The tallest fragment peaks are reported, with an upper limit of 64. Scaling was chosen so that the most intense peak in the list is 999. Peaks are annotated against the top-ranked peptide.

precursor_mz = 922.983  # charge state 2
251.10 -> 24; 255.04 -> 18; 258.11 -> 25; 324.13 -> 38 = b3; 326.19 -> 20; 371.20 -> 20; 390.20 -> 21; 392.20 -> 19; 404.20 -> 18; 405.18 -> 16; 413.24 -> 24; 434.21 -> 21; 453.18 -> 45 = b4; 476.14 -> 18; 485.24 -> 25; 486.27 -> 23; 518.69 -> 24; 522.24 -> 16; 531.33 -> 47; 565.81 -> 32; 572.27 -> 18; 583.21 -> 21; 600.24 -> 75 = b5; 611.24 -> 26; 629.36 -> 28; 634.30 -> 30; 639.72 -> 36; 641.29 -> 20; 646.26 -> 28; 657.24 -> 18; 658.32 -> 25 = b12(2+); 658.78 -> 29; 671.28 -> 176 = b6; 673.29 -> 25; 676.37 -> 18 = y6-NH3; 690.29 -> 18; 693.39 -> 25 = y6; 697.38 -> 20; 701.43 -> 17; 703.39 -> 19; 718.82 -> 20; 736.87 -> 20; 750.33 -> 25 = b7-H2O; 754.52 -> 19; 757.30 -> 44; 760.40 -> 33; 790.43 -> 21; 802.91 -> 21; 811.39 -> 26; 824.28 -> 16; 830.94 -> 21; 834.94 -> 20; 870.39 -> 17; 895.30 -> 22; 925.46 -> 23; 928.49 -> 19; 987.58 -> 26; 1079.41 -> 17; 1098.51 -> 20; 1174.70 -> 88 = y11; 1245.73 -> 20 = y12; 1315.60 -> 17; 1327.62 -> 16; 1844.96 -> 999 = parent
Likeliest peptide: DAHEFAPLLASYAQALK [0.90]
Formula: C85H129N21O25
Theoretical neutral mass: 1843.9468 Da
Matched intensity: 56%
Bond coverage: 6 of 16
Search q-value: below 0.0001
Source protein: Acetyltransferase, GNAT family (BruAb1_1881, Q57AZ1)
Position in protein: 16-32
Taxon: Brucella abortus
Neutral mass: 1843.951 Da
Order not fixed by the main ion series: D1-H3, P7-S11, A13-K17

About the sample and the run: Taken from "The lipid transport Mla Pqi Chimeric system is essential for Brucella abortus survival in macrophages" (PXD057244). The sample was obtained from Brucella abortus. Conditions of this sample: material: cell lysate; extract: Strep-tag affinity pull-down of MpcA (MagStrep XT beads). The digesting enzyme was trypsin. Tandem mass spectra were obtained on timsTOF Pro.